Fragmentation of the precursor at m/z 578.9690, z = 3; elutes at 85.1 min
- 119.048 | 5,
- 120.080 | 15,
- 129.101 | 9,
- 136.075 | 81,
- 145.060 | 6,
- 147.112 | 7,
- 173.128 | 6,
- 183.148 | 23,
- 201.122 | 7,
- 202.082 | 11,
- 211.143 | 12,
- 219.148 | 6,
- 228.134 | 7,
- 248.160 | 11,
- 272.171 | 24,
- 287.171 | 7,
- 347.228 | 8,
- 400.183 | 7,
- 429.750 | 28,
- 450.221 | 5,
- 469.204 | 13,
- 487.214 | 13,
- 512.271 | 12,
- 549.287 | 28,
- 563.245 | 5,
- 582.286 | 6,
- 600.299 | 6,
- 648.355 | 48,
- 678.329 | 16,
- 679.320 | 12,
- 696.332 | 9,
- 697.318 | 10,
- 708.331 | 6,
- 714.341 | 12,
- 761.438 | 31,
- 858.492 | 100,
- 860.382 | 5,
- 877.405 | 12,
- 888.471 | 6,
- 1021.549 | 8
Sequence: SGGLGDLNYPLVSDVTK [very high, 99%]
PTMs: none | Matched intensity: 83% | Cleavages seen: 12 of 16 | Protein: thioredoxin-dependent peroxiredoxin (KIW84_031243, A0A9D4XUG1) | Location: 159-175 | Taxon: Pisum sativum | Residues the ladder does not order: S1-G2, L4-D6, S13-D14
Explained peaks: 147.112 y1, 248.160 y2, 347.228 y3, 549.287 y5, 648.355 y6, 761.438 y7, 858.492 y8, 429.750 y8^2, 1021.549 y9, 145.060 b2, 202.082 b3, 487.214 b6, 600.299 b7, 714.341 b8, 877.405 b9, 129.101 y1-H2O, 469.204 b6-H2O, 582.286 b7-H2O, 696.332 b8-H2O, 697.318 b8-NH3, 860.382 b9-NH3, 173.128 internal-VT-CO, 183.148 internal-PL-CO, 201.122 internal-VT, 211.143 internal-PL, 228.134 internal-LN, 400.183 internal-GDLN, 512.271 internal-PLVSD, 136.075 Imm-Y

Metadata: Source organism: Lathyrus oleraceus. Sample conditions: material: chloroplast membrane fraction; extract: sucrose gradient membrane fraction, in-gel tryptic digest. The proteins were cleaved with trypsin. MS used: Orbitrap Eclipse.